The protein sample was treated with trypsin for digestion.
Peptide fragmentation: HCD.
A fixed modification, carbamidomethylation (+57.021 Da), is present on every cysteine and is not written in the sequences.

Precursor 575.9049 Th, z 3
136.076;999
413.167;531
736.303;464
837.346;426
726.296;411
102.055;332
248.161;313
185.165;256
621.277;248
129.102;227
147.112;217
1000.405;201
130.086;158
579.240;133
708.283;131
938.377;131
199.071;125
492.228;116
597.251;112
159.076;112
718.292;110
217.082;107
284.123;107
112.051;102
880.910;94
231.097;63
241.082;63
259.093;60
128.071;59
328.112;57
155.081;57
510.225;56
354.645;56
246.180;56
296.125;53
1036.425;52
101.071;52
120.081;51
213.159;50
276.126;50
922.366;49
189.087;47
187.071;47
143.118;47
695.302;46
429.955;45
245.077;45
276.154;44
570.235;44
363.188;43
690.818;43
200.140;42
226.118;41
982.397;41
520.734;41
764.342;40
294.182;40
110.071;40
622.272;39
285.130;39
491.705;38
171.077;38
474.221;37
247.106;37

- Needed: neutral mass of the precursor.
  1724.693 Da, the result of (m/z minus 1.00728) times 3.

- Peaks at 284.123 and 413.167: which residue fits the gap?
  The step is 129.044; glutamate (E) has residue mass 129.043 and matches it.

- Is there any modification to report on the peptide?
  Modifications to report: none.

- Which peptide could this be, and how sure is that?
  PGEEPSEYTDEEDTK
Confidence: 0.99

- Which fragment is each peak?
  imm(E) 102.06 | y1-H2O 129.10 | y1-NH3 130.09 | imm(Y) 136.08 | y1 147.11 | b2 155.08 | internal-GE-CO 159.08 | internal-GE 187.07 | internal-SE-CO 189.09 | internal-SE-H2O 199.07 | internal-SE 217.08 | internal-EE-CO 231.10 | internal-EE-H2O 241.08 | internal-DE 245.08 | y2 248.16 | internal-EE 259.09 | b3 284.12 | y3 363.19 | b4 413.17 | y4-H2O 474.22 | y8-H2O²⁺ 491.71 | y4 492.23 | b5 510.23 | prec-NH3³⁺ 570.24 | b6-H2O 579.24 | b6 597.25 | y5 621.28 | b7-H2O 708.28 | y6-H2O 718.29 | b7 726.30 | y6 736.30 | y7 837.35 | y8-H2O 982.40 | y8 1000.41

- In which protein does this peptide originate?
  Membrane-associated progesterone receptor component 2 (PGRMC2, O15173), residues 203 to 217.